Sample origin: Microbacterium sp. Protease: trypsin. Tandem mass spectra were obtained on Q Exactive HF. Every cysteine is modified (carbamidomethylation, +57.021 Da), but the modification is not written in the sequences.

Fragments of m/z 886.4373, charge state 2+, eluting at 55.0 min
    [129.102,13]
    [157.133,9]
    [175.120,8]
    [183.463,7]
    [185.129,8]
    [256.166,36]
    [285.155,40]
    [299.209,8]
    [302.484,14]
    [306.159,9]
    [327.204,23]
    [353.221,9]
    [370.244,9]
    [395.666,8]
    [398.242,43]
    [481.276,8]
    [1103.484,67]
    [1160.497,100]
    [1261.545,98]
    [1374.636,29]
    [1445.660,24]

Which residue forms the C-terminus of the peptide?
Residue: arginine (R).

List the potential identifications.
  AAIAALTGPQDEAEQMR	99%

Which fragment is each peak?
1160.497 = y10, 1261.545 = y11, 1103.484 = y9, 398.242 = b5, 256.166 = b3, 1374.636 = y12, 1445.660 = y13, 327.204 = b4, 370.244 = a5, 157.133 = int(AI-CO), 306.159 = y2, 175.120 = y1, 299.209 = a4, 185.129 = int(AI)

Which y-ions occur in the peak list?
y1, y2, y9, y10, y11, y12 and y13.

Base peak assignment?
m/z 1160.497, ion y10, the last 10 residues (GPQDEAEQMR), charge 1+.